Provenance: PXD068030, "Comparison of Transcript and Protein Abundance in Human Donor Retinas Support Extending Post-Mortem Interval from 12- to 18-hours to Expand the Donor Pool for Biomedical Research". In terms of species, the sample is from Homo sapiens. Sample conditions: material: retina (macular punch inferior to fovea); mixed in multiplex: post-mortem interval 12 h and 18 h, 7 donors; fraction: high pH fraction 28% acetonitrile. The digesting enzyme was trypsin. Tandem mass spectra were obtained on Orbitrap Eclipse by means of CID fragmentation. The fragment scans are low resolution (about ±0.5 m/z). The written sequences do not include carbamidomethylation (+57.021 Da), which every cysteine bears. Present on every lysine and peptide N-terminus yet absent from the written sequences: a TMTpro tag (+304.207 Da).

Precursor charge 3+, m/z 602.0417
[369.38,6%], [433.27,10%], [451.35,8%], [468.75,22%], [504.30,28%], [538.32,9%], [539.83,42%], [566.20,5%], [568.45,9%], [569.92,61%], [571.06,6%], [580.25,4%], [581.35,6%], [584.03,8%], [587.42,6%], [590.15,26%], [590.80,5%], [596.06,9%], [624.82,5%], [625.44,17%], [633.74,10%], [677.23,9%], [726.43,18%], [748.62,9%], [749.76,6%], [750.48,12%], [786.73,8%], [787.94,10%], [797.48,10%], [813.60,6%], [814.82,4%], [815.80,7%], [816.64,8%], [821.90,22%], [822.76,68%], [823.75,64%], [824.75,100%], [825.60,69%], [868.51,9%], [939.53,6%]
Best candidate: KGAAAATSSK, probability 0.99
Modified residues: only the fixed ones; Elemental formula: C60[13C]21H141N15[15N]6O23; Calculated mass: 1803.1036 Da; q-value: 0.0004; From protein: Leydig cell tumor 10 kDa protein homolog (C19orf53, Q9UNZ5); Organism: Homo sapiens; Measured neutral mass: 1803.103 Da
Identified fragments: y1+ +K at 451.35, y2+ +S at 538.32, y3+ +S at 625.44, y4+ +T at 726.43, y5+ +A at 797.48, y6+ +A at 868.51, y7+ +A at 939.53, b1++ +K at 369.38, b4++ +GAA at 468.75, b5++ +A at 504.30, b6++ +A at 539.83, b8++ +TS at 633.74, b9++ +S at 677.23, b7-H2O++ at 581.35, y1-H2O+ or b3++ at 433.27, precursor-H2O+++ at 596.06